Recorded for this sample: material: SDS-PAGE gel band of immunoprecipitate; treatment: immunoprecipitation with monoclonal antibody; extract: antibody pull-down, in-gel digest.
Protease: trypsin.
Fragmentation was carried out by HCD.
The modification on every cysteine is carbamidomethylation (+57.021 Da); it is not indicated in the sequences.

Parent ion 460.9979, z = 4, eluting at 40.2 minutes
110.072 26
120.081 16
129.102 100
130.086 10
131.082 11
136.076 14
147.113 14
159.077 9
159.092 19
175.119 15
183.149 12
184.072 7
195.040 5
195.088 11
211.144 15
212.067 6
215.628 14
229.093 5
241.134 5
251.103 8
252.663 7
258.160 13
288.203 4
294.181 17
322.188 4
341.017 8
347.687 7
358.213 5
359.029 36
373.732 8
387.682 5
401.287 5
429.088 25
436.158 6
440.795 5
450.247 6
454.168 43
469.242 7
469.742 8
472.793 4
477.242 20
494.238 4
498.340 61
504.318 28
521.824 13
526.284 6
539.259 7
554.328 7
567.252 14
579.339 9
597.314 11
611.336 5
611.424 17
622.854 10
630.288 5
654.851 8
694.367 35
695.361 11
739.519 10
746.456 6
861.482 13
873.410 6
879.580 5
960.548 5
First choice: HGGSDIKWVDGGKPLFK (0.99)
Mods: none | Bond coverage: 9 of 16 | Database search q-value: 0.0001 | Protein's organism: Homo sapiens | Neutral mass: 1839.962 Da
Fragment annotation:
- y_1-H2O, 129.102
- b_5, 454.168
- y_4, 504.318
- imm(H), 110.072
- imm(W), 159.092
- y_2, 294.181
- imm(F), 120.081
- b_6, 567.252
- y_1, 147.113
- y_8, 861.482
- b_2, 195.088
- y_1-NH3, 130.086
- y_7^2, 373.732
- y_4^2, 252.663
- b_10-H2O^2, 539.259
- y_7, 746.456
- b_5-H2O, 436.158
- y_9, 960.548
- internal-PLF, 358.213